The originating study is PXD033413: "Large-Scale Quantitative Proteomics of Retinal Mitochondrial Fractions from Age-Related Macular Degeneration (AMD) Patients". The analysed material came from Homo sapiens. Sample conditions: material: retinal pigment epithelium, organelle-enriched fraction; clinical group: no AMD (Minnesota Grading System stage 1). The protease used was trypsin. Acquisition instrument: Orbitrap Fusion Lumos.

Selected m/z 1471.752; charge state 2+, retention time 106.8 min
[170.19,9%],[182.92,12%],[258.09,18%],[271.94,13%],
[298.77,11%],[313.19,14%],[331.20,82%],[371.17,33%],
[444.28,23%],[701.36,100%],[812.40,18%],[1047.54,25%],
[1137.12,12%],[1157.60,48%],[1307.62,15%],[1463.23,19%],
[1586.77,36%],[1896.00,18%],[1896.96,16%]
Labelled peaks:
- 331.20: y3 +PSK
- 444.28: y4 +I
- 701.36: y6 +PC[+57.0215]
- 1047.54: y9 +AFQ
- 1157.60: b11
- 1586.77: b15
- 1896.00: b18 +PLV
- 313.19: y3-H2O
- 812.40: y7-NH3
- 1463.23: prec-NH3²⁺
- 258.09: int(PC[+57.0215])
- 371.17: int(PC[+57.0215]I)
Proposed peptide: SVLRPSQFGGQPC[+57.0215]TAPLVAFQPC[+57.0215]IPSK
Chance of being right: 60%
Neutral mass: 2941.489 Da